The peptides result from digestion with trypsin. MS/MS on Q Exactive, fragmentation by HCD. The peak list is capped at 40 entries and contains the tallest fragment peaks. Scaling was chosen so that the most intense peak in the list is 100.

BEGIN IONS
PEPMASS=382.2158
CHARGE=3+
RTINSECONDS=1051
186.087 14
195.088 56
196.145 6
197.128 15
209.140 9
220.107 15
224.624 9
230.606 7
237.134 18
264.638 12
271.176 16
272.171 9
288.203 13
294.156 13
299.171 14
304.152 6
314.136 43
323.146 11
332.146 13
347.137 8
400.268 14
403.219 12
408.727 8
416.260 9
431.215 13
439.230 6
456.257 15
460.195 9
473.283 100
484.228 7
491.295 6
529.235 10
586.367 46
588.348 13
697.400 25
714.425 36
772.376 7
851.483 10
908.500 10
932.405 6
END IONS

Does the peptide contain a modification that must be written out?
No reportable modification.

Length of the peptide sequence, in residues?
Residue count: 10.

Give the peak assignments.
288.203,y_2 +LR
416.260,y_3 +Q
473.283,y_4 +G
586.367,y_5 +L
714.425,y_6 +Q
851.483,y_7 +H
908.500,y_8 +G
237.134,b_2 +VH
294.156,b_3 +G
431.215,b_4 +H
271.176,y_2-NH3
456.257,y_4-NH3
697.400,y_6-NH3
209.140,a_2
403.219,a_4
186.087,internal GQ
195.088,internal HG
299.171,internal QLG
323.146,internal GHQ
332.146,internal HGH

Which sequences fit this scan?
#1 VHGHQLGQLR - 99%

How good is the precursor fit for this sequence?
Taking 382.2160 as the calculated m/z, the error equals -0.5 ppm.

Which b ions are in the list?
b2, b3 and b4.

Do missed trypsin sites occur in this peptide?
None present.

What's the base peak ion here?
The peak at m/z 473.283 comes from y_4, that is, the last 4 residues (GQLR), charge 1+.